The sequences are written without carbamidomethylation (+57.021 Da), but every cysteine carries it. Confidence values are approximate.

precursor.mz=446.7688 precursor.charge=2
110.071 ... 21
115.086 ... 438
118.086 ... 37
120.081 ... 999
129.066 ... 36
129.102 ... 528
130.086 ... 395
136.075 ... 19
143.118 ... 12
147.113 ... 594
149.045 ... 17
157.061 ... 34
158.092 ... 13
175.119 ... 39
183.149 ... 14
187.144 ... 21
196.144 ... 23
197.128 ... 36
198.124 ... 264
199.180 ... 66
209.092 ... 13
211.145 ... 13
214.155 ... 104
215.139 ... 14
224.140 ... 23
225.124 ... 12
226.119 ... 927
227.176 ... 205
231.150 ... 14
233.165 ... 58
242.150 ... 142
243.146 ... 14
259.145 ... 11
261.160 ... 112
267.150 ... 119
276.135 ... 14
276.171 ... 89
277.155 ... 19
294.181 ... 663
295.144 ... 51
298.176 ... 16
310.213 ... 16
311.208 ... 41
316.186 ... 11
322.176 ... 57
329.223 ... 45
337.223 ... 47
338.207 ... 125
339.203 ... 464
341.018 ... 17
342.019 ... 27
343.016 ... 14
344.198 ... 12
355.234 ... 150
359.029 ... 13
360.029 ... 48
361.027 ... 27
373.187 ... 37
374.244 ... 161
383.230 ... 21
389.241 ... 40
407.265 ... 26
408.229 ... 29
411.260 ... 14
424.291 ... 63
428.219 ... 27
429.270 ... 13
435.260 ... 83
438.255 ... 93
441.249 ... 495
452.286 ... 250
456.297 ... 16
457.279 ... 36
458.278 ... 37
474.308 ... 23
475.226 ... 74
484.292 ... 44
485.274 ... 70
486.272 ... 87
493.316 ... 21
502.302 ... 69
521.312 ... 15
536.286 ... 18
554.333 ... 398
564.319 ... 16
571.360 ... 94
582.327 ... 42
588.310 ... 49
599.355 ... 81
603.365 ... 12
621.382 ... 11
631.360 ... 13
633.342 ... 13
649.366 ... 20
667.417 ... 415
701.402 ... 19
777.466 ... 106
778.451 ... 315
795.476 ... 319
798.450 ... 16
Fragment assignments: 147.113: y1; 294.181: y2; 441.249: y3; 554.333: y4; 667.417: y5; 795.476: y6; 226.119: b2; 339.203: b3; 452.286: b4; 599.355: b5; 129.102: y1-H2O; 130.086: y1-NH3; 276.171: y2-H2O; 277.155: y2-NH3; 778.451: y6-NH3; 209.092: b2-NH3; 322.176: b3-NH3; 435.260: b4-NH3; 582.327: b5-NH3; 198.124: a2; 311.208: a3; 424.291: a4; 571.360: a5; 438.255: prec-NH3++; 199.180: internal IL-CO; 214.155: internal QI-CO; 227.176: internal IL; 233.165: internal LF-CO; 242.150: internal QI; 261.160: internal LF; 267.150: internal FF-CO; 295.144: internal FF; 355.234: internal QIL; 374.244: internal ILF; 408.229: internal LFF; 502.302: internal QILF; 521.312: internal ILFF; 120.081: imm(F)
Proposed sequence: PQILFFK
Probability correct: 99%
Elemental formula: C46H69N9O9
Theoretical neutral mass: 891.5218 Da
Matched intensity: 81%
Bonds covered: 6 of 6
Observed mass: 891.523 Da
Specificity: one end was not made by the enzyme

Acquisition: Proteins were proteolysed with trypsin. The fragmentation method was HCD, and the measurements were made on Orbitrap Exploris 480.